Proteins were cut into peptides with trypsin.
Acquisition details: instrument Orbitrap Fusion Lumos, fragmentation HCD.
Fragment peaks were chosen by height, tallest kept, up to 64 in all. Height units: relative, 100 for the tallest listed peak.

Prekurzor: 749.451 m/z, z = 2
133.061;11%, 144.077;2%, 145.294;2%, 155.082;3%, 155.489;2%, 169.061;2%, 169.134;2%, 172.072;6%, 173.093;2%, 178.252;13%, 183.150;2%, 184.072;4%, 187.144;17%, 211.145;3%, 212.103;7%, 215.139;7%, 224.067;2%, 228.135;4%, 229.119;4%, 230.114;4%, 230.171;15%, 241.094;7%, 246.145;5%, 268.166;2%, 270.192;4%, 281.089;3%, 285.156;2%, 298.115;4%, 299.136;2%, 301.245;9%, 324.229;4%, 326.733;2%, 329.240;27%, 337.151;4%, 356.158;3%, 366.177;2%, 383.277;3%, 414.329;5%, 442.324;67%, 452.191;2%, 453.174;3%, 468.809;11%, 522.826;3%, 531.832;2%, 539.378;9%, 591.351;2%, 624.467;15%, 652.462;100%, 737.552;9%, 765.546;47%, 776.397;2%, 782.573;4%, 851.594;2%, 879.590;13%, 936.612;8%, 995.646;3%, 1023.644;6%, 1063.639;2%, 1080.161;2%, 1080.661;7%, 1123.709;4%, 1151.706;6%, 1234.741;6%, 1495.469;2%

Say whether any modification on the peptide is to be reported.
Yes, it bears a TMT 6/10/11-plex tag on the N-terminus.

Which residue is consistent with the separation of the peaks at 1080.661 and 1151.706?
The gap comes to 71.045. The residue that fits is alanine (A), residue mass 71.037.

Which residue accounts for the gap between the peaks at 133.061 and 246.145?
The step is 113.084; leucine or isoleucine (L/I) has residue mass 113.084 and matches it.

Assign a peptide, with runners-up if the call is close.
[TMT6plex]-VLPLINGSGATLN - high, 99%

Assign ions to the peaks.
ion	m/z
y1	133.061
internal NG-CO	144.077
internal AT-H2O	155.082
internal NG	172.072
internal AT	173.093
internal LP-CO	183.150
internal TL-CO	187.144
internal LP	211.145
internal GAT-H2O	212.103
internal TL	215.139
y2-H2O	228.135
y2-NH3	229.119
internal GAT	230.114
whole tag	230.171
y2	246.145
internal ING	285.156
a1	301.245
internal LPL	324.229
b1	329.240
a2	414.329
b2	442.324
b3	539.378
a4	624.467
b4	652.462
a5	737.552
b5	765.546
a6	851.594
b6	879.590
b7	936.612
a8	995.646
b8	1023.644
b9-NH3	1063.639
b9	1080.661
a10	1123.709
b10	1151.706
b11-H2O	1234.741

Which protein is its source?
Glycoside hydrolase family 18 (Dhaf_4489, B8FWJ2), residues 415 to 427.

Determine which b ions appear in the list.
b1, b2, b3, b4, b5, b6, b7, b8, b9 and b10.

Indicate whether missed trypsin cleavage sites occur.
No.